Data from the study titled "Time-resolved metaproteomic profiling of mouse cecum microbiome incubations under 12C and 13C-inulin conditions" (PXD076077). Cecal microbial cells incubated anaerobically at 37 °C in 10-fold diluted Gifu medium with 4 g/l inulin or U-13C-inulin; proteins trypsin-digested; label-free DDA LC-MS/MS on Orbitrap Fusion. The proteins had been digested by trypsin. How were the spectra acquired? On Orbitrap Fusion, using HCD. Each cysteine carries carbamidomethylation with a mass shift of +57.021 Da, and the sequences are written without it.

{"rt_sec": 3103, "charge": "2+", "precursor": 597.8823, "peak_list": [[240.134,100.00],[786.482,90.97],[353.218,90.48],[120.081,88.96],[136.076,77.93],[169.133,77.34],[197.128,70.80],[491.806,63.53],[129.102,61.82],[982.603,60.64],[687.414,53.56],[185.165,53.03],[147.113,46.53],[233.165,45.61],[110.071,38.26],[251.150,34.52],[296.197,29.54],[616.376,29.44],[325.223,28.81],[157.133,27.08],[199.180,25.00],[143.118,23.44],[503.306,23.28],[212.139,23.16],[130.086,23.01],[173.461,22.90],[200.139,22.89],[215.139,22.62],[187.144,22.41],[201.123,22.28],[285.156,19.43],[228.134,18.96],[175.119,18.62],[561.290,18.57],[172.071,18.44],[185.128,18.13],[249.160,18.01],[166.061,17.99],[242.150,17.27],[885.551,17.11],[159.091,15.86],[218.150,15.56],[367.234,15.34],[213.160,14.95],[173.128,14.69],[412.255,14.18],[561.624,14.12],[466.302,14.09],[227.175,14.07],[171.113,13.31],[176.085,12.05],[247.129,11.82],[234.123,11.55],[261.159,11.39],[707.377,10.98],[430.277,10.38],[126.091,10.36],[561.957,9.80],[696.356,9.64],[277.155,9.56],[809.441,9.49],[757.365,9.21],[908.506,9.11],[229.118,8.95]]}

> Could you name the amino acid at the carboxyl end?
Arginine, i.e. R.

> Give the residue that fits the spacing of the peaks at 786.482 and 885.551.
The observed gap, 99.069, agrees with the residue mass of valine (V), 99.068.

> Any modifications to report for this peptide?
No reportable modification.

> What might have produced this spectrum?
VIPVVASVALAR (99%)

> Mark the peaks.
[(175.119, "y1"), (185.165, "a2"), (213.160, "b2"), (296.197, "int PVV"), (367.234, "int PVVA"), (430.277, "y4"), (491.806, "y10++"), (616.376, "y6"), (687.414, "y7"), (786.482, "y8"), (885.551, "y9"), (982.603, "y10")]

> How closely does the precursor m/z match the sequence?
Expected m/z 597.8821; deviation +0.4 ppm.

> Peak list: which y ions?
y1, y4, y6, y7, y8, y9 and y10.

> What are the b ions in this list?
b2.